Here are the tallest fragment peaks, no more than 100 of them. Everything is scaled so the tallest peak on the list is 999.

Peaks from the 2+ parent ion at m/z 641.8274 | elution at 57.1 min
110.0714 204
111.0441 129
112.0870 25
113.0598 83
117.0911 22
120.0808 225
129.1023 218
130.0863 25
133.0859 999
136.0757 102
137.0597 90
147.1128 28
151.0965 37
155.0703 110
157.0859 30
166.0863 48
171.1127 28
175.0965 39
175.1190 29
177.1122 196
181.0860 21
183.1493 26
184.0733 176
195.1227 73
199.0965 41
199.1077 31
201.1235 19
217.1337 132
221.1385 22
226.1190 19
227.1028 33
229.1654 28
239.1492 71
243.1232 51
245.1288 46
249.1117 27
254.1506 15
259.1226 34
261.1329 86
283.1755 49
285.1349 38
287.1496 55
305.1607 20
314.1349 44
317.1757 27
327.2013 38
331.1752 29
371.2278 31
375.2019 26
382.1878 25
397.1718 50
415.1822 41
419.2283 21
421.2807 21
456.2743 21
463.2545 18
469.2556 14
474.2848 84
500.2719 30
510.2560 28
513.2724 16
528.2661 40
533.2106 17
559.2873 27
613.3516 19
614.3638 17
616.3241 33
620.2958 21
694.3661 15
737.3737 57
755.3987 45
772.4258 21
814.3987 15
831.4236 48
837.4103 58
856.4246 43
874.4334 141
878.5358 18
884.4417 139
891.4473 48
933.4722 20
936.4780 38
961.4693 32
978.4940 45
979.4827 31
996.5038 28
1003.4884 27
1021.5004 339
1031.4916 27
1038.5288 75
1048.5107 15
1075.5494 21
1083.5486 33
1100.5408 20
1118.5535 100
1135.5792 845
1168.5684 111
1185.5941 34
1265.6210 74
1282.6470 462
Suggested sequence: PFHERFFRF (confident)
Modifications: none; Formula: C64H83N17O12; Bond coverage: 8 of 8; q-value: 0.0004; Protein match: Vitamin K-dependent gamma-carboxylase (GGCX, P38435); Measured neutral mass: 1281.640 Da; Order taken from the database: none
Peaks accounted for: 110.0714 = immonium H; 112.0870 = immonium R-NH3; 120.0808 = immonium F; 166.0863 = y1; 217.1337 = a2; 245.1288 = b2; 305.1607 = y2-NH3; 382.1878 = b3; 469.2556 = y3; 559.2873 = b8++; 616.3241 = y4; 755.3987 = y5-NH3; 772.4258 = y5; 814.3987 = b6; 884.4417 = y6-NH3; 933.4722 = a7; 961.4693 = b7; 1021.5004 = y7-NH3; 1038.5288 = y7; 1100.5408 = b8-NH3; 1168.5684 = y8-NH3; 1185.5941 = y8; 1282.6470 = parent

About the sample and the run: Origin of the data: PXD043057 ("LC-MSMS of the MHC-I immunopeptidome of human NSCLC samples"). Organism of origin: Homo sapiens. Frozen tumor tissue homogenized in CHAPS lysis buffer; MHC I complexes immunoprecipitated with W6/32 antibody beads, acid-eluted, peptides desalted on C18 stage tips; label-free nanoLC-MS/MS (C18, positive mode) on Q Exactive HF or Orbitrap Exploris 480. The analysis was done without digesting the sample with a protease.